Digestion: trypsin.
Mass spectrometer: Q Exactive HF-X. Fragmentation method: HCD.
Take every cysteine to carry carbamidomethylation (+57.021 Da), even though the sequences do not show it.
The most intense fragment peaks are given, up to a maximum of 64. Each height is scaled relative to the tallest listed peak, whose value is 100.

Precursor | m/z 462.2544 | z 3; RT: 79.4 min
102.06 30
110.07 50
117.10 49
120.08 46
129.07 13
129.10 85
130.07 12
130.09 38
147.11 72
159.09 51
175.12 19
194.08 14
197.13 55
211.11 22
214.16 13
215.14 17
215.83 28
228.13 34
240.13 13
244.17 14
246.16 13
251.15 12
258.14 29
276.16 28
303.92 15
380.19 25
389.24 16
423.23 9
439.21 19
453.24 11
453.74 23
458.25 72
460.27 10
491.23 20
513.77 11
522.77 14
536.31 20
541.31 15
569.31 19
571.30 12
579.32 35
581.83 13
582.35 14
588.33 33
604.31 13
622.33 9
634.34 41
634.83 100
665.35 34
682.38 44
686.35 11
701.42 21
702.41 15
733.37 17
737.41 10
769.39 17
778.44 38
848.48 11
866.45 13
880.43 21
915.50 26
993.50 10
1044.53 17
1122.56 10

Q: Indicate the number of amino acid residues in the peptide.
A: Residue count: 11.

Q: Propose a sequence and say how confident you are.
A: VQLEHLEFLEK, probability 0.99

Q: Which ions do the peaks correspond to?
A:
m/z 102.06: imm. E
m/z 110.07: imm. H
m/z 120.08: imm. F
m/z 129.10: y1-H2O
m/z 130.09: y1-NH3
m/z 147.11: y1
m/z 211.11: b2-NH3
m/z 228.13: b2
m/z 251.15: int(HL)
m/z 258.14: y2-H2O
m/z 276.16: y2
m/z 380.19: int(LEH)
m/z 389.24: y3
m/z 453.24: b4-NH3
m/z 458.25: y7 2+
m/z 513.77: y8-H2O 2+
m/z 522.77: y8 2+
m/z 536.31: y4
m/z 579.32: y9 2+
m/z 634.34: y10-H2O 2+
m/z 634.83: y10-NH3 2+
m/z 665.35: y5
m/z 778.44: y6
m/z 915.50: y7
m/z 1044.53: y8